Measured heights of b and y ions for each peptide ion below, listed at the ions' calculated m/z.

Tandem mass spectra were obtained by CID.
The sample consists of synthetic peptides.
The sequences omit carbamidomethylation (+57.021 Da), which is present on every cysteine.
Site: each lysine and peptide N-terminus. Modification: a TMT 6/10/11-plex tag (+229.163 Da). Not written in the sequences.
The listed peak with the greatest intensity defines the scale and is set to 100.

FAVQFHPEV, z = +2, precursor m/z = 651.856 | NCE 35
(344.182 44) y3
(377.239 2) b1
(448.276 3) b2
(463.740 1) y8²⁺
(480.269 27) b6²⁺
(481.241 11) y4
(528.795 6) b7²⁺
(547.344 6) b3
(593.316 42) b8²⁺
(628.309 8) y5
(675.403 17) b4
(756.367 1) y6
(822.471 44) b5
(855.436 1) y7
(926.473 2) y8
(959.530 100) b6

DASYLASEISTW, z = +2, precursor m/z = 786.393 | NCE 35
(306.145 11) y2
(345.197 4) b1
(393.177 26) y3
(503.266 7) b3
(506.261 15) y4
(635.304 19) y5
(666.330 37) b4
(722.336 37) y6
(779.414 7) b5
(850.451 70) b6
(906.457 11) y8
(937.483 30) b7
(1066.525 56) b8
(1069.520 4) y9
(1179.609 100) b9
(1266.641 37) b10
(1367.689 4) b11

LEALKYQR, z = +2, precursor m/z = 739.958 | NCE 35
(303.178 4) y2
(343.254 30) b1
(466.241 15) y3
(468.795 1) y5²⁺
(472.297 57) b2
(504.314 100) y6²⁺
(507.342 11) b5²⁺
(543.334 24) b3
(568.835 11) y7²⁺
(588.873 16) b6²⁺
(652.903 60) b7²⁺
(656.418 17) b4
(823.499 21) y4
(936.583 17) y5
(1007.620 58) y6
(1013.676 17) b5
(1136.662 47) y7
(1176.739 12) b6
(1304.798 52) b7

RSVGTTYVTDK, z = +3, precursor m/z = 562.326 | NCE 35
(193.639 1) b1²⁺
(237.155 3) b2²⁺
(296.679 2) y3²⁺
(315.200 1) b4²⁺
(346.213 1) y4²⁺
(365.724 3) b5²⁺
(376.276 54) y1
(386.271 1) b1
(416.248 21) b6²⁺
(473.303 2) b2
(491.303 35) y2
(497.780 58) b7²⁺
(547.314 45) b8²⁺
(592.350 100) y3
(597.838 15) b9²⁺
(606.837 2) y9²⁺
(629.393 1) b4
(655.351 58) b10²⁺
(691.419 32) y4
(730.441 2) b5
(831.489 9) b6
(854.482 7) y5
(955.530 2) y6
(994.552 15) b7
(1093.620 4) b8

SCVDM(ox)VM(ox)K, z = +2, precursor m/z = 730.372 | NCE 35
(317.202 4) b1
(376.276 15) y1
(385.211 2) y4²⁺
(442.725 3) y5²⁺
(477.233 5) b2
(492.259 2) y6²⁺
(523.311 5) y2
(572.274 4) y7²⁺
(576.301 12) b3
(622.380 6) y3
(691.328 100) b4
(769.415 48) y4
(838.364 6) b5
(884.442 8) y5
(937.432 13) b6
(983.510 4) y6
(1084.467 5) b7
(1143.541 3) y7

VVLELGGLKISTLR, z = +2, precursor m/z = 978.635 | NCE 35
(329.239 7) b1
(428.307 10) b2
(476.283 4) y4
(530.358 2) y7²⁺
(541.391 8) b3
(558.869 1) y8²⁺
(587.379 1) y9²⁺
(643.922 9) y10²⁺
(670.434 19) b4
(684.455 7) b9²⁺
(708.443 19) y11²⁺
(740.997 6) b10²⁺
(764.985 4) y12²⁺
(783.518 10) b5
(784.513 4) b11²⁺
(814.519 8) y13²⁺
(835.037 7) b12²⁺
(840.539 9) b6
(891.579 5) b13²⁺
(897.561 3) b7
(946.625 100) y6
(1010.645 3) b8
(1059.709 3) y7
(1116.730 6) y8
(1173.752 17) y9
(1286.836 17) y10
(1367.903 4) b9
(1415.878 18) y11
(1480.987 2) b10
(1528.962 11) y12
(1568.019 2) b11
(1628.031 11) y13
(1782.151 6) b13

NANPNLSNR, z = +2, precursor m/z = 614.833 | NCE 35
(175.119 5) y1
(289.162 3) y2
(344.213 29) b1
(376.194 8) y3
(415.250 31) b2
(443.230 2) y8²⁺
(489.278 10) y4
(529.293 100) b3
(603.321 6) y5
(626.346 4) b4
(700.374 56) y6
(740.389 28) b5
(814.417 30) y7
(853.473 34) b6
(885.454 33) y8
(940.505 14) b7
(1054.548 28) b8

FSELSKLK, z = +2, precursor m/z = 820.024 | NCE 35
(376.276 61) y1
(377.239 43) b1
(464.271 28) b2
(467.328 10) y4²⁺
(489.360 50) y2
(523.871 44) y5²⁺
(575.847 47) b6²⁺
(588.392 10) y6²⁺
(593.313 98) b3
(632.389 74) b7²⁺
(706.397 57) b4
(793.429 30) b5
(846.618 42) y3
(933.650 100) y4
(1046.734 95) y5
(1150.687 57) b6
(1175.776 29) y6
(1262.808 87) y7
(1263.771 92) b7

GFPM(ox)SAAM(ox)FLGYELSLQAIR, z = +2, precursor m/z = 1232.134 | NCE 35
(434.260 25) b2
(800.499 25) y7
(1149.626 75) y10
(1201.558 100) b9
(1262.710 25) y11

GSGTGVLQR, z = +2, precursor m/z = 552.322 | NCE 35
(175.119 16) y1
(287.192 9) b1
(303.178 4) y2
(365.714 2) y7²⁺
(374.224 8) b2
(416.262 8) y3
(431.245 6) b3
(515.330 8) y4
(532.293 17) b4
(572.352 10) y5
(589.314 33) b5
(673.399 5) y6
(688.383 100) b6
(730.421 13) y7
(801.467 62) b7
(817.453 12) y8
(929.525 49) b8

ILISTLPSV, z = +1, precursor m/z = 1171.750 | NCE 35
(343.254 2) b1
(456.338 7) b2
(569.422 14) b3
(656.454 10) b4
(757.502 31) b5
(829.503 1) y8
(870.586 100) b6
(967.639 2) b7
(1054.671 6) b8

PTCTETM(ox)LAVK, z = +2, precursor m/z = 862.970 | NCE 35
(376.276 100) y1
(475.344 50) y2
(818.392 100) b5
(1349.664 50) b10

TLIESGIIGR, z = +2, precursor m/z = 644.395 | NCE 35
(232.140 3) y2
(258.169 2) y5²⁺
(331.218 29) b1
(345.224 5) y3
(444.302 40) b2
(458.309 4) y4
(515.330 12) y5
(557.386 41) b3
(602.362 100) y6
(686.429 72) b4
(731.405 47) y7
(773.461 12) b5
(830.482 56) b6
(844.489 59) y8
(943.566 68) b7
(957.573 65) y9
(1056.650 29) b8
(1113.672 19) b9

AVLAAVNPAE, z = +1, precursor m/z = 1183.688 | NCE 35
(400.276 9) b2
(513.360 17) b3
(584.397 32) b4
(655.434 49) b5
(754.502 61) b6
(784.420 1) y8
(868.545 100) b7
(965.598 9) b8
(1036.635 11) b9